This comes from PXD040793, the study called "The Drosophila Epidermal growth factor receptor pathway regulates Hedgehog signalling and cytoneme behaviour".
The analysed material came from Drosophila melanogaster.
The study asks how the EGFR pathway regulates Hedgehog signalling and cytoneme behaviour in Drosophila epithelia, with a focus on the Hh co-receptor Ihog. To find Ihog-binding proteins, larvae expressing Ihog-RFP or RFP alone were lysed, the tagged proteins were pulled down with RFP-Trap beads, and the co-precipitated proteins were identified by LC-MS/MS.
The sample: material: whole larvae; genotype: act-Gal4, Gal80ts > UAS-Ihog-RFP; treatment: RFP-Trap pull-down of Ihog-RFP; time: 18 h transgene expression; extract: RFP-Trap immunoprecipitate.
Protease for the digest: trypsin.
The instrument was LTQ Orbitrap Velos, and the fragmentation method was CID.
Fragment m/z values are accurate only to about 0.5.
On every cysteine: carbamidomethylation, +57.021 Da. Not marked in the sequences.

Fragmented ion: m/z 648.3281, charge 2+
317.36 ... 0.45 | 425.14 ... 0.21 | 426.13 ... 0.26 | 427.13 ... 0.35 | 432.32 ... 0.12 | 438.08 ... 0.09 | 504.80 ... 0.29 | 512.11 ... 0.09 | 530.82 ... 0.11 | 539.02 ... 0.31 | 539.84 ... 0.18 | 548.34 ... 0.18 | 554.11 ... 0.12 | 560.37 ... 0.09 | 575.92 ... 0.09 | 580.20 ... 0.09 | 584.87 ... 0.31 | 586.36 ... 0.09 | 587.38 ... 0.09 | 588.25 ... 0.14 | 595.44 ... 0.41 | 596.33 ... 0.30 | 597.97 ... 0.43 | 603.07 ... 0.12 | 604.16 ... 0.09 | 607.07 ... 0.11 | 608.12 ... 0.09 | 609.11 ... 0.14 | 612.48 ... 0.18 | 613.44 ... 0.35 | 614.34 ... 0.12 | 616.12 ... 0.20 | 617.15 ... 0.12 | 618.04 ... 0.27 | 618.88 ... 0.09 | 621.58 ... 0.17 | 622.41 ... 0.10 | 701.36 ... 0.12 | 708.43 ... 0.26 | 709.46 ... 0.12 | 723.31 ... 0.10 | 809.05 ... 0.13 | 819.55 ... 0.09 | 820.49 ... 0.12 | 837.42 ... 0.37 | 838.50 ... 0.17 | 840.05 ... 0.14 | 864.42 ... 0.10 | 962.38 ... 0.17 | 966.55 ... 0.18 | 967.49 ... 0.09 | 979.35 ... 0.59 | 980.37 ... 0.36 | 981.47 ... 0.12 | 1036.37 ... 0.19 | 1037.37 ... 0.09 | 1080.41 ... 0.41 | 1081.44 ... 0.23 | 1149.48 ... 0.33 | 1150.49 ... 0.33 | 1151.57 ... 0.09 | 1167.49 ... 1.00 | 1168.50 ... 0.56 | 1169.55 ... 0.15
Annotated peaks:
  317.36 y(3)
  432.32 y(4)
  588.25 b(5)
  595.44 y(5)
  701.36 b(6)
  708.43 y(6)
  709.46 y(6) iso1
  837.42 y(7)
  838.50 y(7) iso1
  864.42 b(7)
  962.38 b(8)-NH3
  966.55 y(8)
  967.49 y(8) iso1
  979.35 b(8)
  980.37 b(8) iso1
  1036.37 b(9)
  1037.37 b(9) iso1
  1080.41 y(9)
  1081.44 y(9) iso1
  1149.48 b(10)
  1167.49 y(10)
  1168.50 y(10) iso1
Ranking:
#1 KSNEELYDGLK (confidence 0.99)
Modifications: none
Chemical formula: C56H90N14O21
Error: +0.9 ppm
Share of listed intensity explained: 48%
Protein match: GCS light chain (Gclm, Q9VCW6)
Organism: Drosophila melanogaster
Observed mass: 1294.642 Da